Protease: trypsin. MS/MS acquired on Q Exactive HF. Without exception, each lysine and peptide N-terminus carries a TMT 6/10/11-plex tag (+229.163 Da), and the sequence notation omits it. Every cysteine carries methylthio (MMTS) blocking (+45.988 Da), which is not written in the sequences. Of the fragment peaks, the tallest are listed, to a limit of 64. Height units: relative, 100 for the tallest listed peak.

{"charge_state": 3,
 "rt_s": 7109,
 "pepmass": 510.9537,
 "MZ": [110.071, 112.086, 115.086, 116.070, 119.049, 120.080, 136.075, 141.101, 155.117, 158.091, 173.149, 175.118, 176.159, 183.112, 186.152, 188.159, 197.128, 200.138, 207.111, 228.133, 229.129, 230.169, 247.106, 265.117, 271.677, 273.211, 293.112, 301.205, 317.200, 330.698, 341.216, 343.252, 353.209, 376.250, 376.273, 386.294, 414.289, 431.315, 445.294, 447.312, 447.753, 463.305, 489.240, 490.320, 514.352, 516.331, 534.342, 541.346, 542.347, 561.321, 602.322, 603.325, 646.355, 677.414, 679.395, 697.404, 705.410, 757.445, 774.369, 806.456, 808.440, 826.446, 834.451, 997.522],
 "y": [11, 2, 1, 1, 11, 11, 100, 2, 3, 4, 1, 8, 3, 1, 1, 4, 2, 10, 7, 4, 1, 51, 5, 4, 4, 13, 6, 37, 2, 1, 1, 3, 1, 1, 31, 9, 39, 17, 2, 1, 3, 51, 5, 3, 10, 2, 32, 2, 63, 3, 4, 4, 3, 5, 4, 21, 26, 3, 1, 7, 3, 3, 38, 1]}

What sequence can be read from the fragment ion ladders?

Taking the precursor at m/z 510.9537 with its charge of 3+, we get a neutral mass of 1529.839 Da.

In the y series, reading runs from the C-terminus and begins at water plus a proton (19.018):
y1 376.273: +357.255 = K(+229.16)
y2 463.305: +87.032 = S
y3 534.342: +71.037 = A
y4 697.404: +163.062 = Y
y5 826.446: +129.042 = E
End of the y ladder to MH+: 704.40 = a stretch that the mass alone does not identify

Here is the b series, read from the N-terminus and starting from a proton (1.007):
b1 301.205: +300.198 = A with the terminal +229.16
b2 414.289: +113.084 = L/I
b3 542.347: +128.058 = Q
b4 705.410: +163.063 = Y
b5 834.451: +129.041 = E
b6 997.522: +163.071 = Y
Interval from the last b ion to the full peptide (MH+ less H2O): 515.31 = a stretch that the mass alone does not identify

ALQYEYASK matches; calculated mass 1529.850 Da. Caveat: nothing in these steps tells L from I.

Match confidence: confident
What each peak is:
m/z 136.08: imm(Y)
m/z 230.17: cleaved tag
m/z 265.12: int YE-CO
m/z 273.21: a1
m/z 293.11: int YE
m/z 301.21: b1
m/z 376.27: y1
m/z 386.29: a2
m/z 414.29: b2
m/z 445.29: y2-H2O
m/z 463.31: y2
m/z 514.35: a3
m/z 516.33: y3-H2O
m/z 534.34: y3
m/z 542.35: b3
m/z 677.41: a4
m/z 679.40: y4-H2O
m/z 697.40: y4
m/z 705.41: b4
m/z 806.46: a5
m/z 808.44: y5-H2O
m/z 826.45: y5
m/z 834.45: b5
m/z 997.52: b6